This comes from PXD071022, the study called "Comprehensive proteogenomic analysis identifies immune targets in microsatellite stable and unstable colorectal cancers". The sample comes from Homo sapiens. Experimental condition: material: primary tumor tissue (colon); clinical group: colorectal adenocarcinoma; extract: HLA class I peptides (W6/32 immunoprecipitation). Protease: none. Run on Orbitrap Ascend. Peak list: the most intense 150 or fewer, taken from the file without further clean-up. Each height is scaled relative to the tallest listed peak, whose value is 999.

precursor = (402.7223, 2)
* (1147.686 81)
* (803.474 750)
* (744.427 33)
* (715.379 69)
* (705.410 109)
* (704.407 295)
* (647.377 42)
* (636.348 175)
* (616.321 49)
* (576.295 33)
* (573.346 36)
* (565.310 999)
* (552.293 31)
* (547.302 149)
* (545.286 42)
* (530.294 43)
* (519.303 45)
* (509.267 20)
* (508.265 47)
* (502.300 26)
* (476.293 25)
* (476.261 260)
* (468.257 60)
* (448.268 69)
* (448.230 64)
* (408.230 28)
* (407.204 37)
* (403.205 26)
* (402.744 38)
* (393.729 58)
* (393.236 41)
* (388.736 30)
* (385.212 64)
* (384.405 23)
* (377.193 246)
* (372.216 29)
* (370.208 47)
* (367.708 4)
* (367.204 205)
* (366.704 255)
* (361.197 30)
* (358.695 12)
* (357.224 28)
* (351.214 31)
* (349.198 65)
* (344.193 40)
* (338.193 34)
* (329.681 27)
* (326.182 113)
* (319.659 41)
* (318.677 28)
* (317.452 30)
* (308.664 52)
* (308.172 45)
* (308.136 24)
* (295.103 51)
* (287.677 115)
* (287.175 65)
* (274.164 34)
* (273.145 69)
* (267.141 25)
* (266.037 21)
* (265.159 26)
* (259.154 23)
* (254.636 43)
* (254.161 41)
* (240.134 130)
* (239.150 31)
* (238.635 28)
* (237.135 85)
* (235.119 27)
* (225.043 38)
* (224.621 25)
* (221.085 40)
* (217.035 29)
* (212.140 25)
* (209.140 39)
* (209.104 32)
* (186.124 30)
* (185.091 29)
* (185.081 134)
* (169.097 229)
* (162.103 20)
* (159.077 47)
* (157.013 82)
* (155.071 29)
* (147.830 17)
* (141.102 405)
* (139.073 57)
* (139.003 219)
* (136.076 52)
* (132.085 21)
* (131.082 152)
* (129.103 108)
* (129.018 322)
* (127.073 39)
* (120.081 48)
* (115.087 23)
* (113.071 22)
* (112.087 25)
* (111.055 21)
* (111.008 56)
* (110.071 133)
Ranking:
- APAPAAHVA: 99%
Chemical formula: C36H57N11O10; Precursor mass error: +1.3 ppm; Share of listed intensity explained: 35%; Protein: Y-box-binding protein 3 (YBX3, P16989); Position in protein: 45-53; Species: Homo sapiens; Precursor neutral mass: 803.430 Da
Annotated peaks: H immonium 110.071, a2 141.102, b2 169.097, a3 212.140, b3 240.134, y3-H2O 308.172, b7^2 308.664, y7^2 318.677, y3 326.182, int PAAH 377.193, y5 468.257, int PAAHV 476.261, int PAPAAH 545.286, y6 565.310, b7 616.321, y7 636.348